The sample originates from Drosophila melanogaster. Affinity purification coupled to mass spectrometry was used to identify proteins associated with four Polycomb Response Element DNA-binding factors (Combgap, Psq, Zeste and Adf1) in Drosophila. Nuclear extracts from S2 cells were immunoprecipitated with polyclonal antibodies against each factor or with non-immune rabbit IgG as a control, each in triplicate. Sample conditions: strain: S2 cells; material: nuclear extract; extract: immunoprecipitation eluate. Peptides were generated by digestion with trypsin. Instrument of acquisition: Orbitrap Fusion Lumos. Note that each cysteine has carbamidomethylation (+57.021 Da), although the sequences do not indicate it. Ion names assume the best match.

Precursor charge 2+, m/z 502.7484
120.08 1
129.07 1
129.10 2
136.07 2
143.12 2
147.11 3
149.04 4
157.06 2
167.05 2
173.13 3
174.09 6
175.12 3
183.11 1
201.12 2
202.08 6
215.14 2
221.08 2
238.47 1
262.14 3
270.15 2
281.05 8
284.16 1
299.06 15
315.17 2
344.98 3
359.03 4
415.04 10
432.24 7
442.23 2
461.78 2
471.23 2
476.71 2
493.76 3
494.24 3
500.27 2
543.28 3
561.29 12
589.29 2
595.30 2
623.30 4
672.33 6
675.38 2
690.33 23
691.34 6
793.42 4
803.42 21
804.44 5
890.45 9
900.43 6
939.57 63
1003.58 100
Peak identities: y1 (147.11), y2 (262.14), y4 (432.24), y5 (561.29), y6 (690.33), y7 (803.42), y8 (890.45), b2 (202.08), b3 (315.17), y1-H2O (129.10), y5-H2O (543.28), y6-H2O (672.33), a2 (174.09)
What it could be:
1) NSLEEGLDK: 99%
Formula: C41H69N11O18
Theoretical neutral mass: 1003.4822 Da
Mass error: +0.0 ppm
Residues the ladder does not order: G6-L7